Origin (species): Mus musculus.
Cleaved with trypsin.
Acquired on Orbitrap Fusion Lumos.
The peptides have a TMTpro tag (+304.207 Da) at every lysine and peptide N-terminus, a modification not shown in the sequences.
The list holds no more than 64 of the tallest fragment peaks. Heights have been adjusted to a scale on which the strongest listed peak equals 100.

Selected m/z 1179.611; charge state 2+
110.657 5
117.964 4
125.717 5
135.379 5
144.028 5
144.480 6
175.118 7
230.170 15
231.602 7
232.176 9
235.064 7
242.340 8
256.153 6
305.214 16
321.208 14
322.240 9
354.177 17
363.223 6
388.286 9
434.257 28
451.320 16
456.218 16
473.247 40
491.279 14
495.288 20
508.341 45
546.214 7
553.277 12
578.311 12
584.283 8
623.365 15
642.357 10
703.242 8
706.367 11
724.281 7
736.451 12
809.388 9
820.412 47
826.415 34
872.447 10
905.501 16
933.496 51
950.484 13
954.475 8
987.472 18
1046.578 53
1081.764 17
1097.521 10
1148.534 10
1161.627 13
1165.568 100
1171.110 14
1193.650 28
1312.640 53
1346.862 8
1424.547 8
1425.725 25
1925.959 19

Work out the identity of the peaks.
{"y10": 1165.568, "b7": 1046.578, "y11": 1312.640, "b6": 933.496, "b5": 820.412, "y4": 473.247, "y7": 826.415, "b1": 434.257, "b8": 1193.650, "y12": 1425.725, "internal-QPQ": 354.177, "a6": 905.501, "intact tag": 305.214, "y4-NH3": 456.218, "b2": 491.279, "b3": 578.311, "b4": 706.367, "y10-NH3": 1148.534, "y7-NH3": 809.388, "y5-NH3": 584.283, "y8": 954.475, "y1": 175.118}

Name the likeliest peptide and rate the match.
EGSQNLLFPNQPQQPNSR
Posterior probability: 0.99

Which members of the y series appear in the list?
y1, y4, y7, y8, y10, y11 and y12.